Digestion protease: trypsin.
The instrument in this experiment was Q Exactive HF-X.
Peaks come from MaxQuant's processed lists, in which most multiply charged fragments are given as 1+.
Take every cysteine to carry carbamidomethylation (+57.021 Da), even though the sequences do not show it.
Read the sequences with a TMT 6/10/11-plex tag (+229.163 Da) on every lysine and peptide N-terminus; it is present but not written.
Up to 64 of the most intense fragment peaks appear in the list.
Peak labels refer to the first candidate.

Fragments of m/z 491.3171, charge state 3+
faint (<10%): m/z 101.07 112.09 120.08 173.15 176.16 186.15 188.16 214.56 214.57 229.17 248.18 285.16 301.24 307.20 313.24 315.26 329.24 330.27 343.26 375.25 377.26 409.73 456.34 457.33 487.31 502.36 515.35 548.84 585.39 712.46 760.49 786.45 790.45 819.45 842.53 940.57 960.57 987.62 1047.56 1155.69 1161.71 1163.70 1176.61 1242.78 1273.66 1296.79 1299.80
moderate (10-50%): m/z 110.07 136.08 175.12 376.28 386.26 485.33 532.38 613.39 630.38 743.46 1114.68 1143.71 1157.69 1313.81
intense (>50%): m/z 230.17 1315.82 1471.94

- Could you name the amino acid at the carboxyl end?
  Lysine, i.e. K.

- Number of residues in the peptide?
  Residues: 9.

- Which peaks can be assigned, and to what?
  Imm-Q 101.07, Imm-R-17 112.09, whole tag 230.17, int. GVQ 285.16, a1 301.24, b1 329.24, y1 376.28, b2 386.26, a3 457.33, b3 485.33, y2-17 515.35, y2 532.38, b8^2 548.84, a4 585.39, b4 613.39, y3-17 630.38, b5 712.46, y4-17 743.46, y4 760.49, y5-17 842.53, b7 940.57, y6 987.62, y8 1143.71, parent 1471.94

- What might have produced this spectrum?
    VGVQVLDRK (99%)

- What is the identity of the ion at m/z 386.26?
  Peak m/z 386.26 -> b2: the first 2 residues (VG), charge 1+.

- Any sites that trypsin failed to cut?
  missed=1; after R8.

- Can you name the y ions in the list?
  y1, y2, y4, y6 and y8.